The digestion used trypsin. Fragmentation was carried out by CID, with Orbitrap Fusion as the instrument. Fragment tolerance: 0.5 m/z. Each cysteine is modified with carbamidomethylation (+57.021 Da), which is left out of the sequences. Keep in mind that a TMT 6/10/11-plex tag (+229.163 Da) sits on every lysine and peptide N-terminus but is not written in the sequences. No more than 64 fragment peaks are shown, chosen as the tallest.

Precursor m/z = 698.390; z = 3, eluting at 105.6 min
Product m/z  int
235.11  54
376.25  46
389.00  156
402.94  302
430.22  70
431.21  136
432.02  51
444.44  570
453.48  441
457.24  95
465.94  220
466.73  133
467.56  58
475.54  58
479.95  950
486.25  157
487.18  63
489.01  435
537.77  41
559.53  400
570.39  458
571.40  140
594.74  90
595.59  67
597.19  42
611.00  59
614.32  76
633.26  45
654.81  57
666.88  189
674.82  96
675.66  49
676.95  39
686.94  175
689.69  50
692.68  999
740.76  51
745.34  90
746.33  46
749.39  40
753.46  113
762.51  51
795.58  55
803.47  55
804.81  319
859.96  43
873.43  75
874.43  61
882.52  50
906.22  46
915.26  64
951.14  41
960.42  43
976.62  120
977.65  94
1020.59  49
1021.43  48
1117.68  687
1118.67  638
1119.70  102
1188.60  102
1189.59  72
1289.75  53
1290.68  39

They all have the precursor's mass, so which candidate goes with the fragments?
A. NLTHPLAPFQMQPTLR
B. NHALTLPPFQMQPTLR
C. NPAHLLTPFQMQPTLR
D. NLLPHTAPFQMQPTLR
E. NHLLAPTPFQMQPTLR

D
b and y ion matches: 20 for A, 16 for B, 17 for C, 24 for D and 17 for E.

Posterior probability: 0.99
Annotation:
b5++ 402.94
b6++ 453.48
b2 457.24
y4 486.25
y4 M+1 487.18
b7++ 489.01
y9++ 559.53
b3 570.39
b3 M+1 571.40
y10++ 594.74
b9++ 611.00
y5 614.32
b10++ 674.82
prec-H2O+++ 692.68
y6 745.34
y6 M+1 746.33
y13-H2O++ 753.46
y13++ 762.51
b12++ 804.81
y7 873.43
b15-H2O++ 951.14
b7 976.62
b7 M+1 977.65
y8 1020.59
y9 1117.68
y10 1188.60
y10 M+1 1189.59
y11 1289.75
y11 M+1 1290.68